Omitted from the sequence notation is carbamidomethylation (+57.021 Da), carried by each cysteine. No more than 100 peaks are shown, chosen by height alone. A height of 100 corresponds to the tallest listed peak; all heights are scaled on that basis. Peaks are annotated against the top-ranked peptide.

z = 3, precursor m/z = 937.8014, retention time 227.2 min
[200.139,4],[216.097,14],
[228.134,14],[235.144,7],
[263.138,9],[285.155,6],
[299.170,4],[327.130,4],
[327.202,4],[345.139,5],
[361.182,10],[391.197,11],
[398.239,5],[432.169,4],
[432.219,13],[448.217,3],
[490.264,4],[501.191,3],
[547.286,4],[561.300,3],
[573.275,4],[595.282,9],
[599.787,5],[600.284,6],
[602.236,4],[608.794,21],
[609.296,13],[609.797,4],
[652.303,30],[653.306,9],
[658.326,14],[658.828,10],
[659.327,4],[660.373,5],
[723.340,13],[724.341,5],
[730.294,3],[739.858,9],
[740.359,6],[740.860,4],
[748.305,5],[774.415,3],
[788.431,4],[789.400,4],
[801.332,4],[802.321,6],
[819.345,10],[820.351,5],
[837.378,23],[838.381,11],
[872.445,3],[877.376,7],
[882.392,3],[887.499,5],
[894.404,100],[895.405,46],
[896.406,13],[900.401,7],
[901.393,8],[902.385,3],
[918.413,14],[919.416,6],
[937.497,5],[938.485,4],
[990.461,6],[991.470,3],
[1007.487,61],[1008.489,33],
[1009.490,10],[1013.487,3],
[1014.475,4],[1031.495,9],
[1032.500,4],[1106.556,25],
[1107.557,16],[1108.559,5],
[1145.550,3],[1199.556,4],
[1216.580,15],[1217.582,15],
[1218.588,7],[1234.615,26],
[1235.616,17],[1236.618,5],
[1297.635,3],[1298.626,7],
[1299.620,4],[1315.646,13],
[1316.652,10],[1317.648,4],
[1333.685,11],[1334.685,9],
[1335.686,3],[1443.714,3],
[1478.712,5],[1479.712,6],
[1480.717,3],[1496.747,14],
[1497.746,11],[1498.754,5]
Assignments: y3 = 361.182, y4 = 432.219, y5 = 595.282, y6 = 652.303, y7 = 723.340, y8 = 837.378, y9 = 894.404, y10 = 1007.487, y11 = 1106.556, y12 = 1234.615, y13 = 1333.685, y14 = 1496.747, b2 = 216.097, b3 = 345.139, b4 = 432.169, b7 = 748.305, b8 = 819.345, b9 = 918.413, b10 = 1031.495, b11 = 1145.550, b12 = 1216.580, b13 = 1315.646, b14 = 1478.712, y9-NH3 = 877.376, y10-NH3 = 990.461, y14-NH3 = 1479.712, y15-H2O^2 = 789.400, b3-H2O = 327.130, b5-H2O = 501.191, b6-H2O = 602.236, b7-H2O = 730.294, b8-H2O = 801.332, b8-NH3 = 802.321, b9-H2O = 900.401, b9-NH3 = 901.393, b10-H2O = 1013.487, b10-NH3 = 1014.475, b12-NH3 = 1199.556, b13-H2O = 1297.635, b13-NH3 = 1298.626, IN-CO internal = 200.139, IN internal = 228.134, VY-CO internal = 235.144, VY internal = 263.138, NAV internal = 285.155, QAV internal = 299.170, VIN internal = 327.202, YVQ internal = 391.197, AVIN internal = 398.239, NAVY internal = 448.217, VYVQ internal = 490.264, y6+i = 653.306, y7+i = 724.341, b8+i = 820.351, y8+i = 838.381, y9+i = 895.405, y9+2i = 896.406, b9+i = 919.416, y10-NH3+i = 991.470, y10+i = 1008.489, y10+2i = 1009.490, b10+i = 1032.500, y11+i = 1107.557, y11+2i = 1108.559, b12+i = 1217.582, b12+2i = 1218.588, y12+i = 1235.616, y12+2i = 1236.618, b13-NH3+i = 1299.620, b13+i = 1316.652, b13+2i = 1317.648, y13+i = 1334.685, y13+2i = 1335.686, y14-NH3+i = 1480.717, y14+i = 1497.746, y14+2i = 1498.754
Top candidate: NTESSTQAVINAVYVQVLGNAGYAGER
How sure: confident, 99%
Mods: none; Matched intensity: 85%; Bond coverage: 21 of 26; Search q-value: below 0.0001; Order not shown by the fragments: N1-T2, S5-Q7, G25-R27

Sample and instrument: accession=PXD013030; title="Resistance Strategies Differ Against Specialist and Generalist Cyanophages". Sample conditions: organism: Synechococcus; treatment: uninfected. The protease used was trypsin. Instrument: Q Exactive, HCD.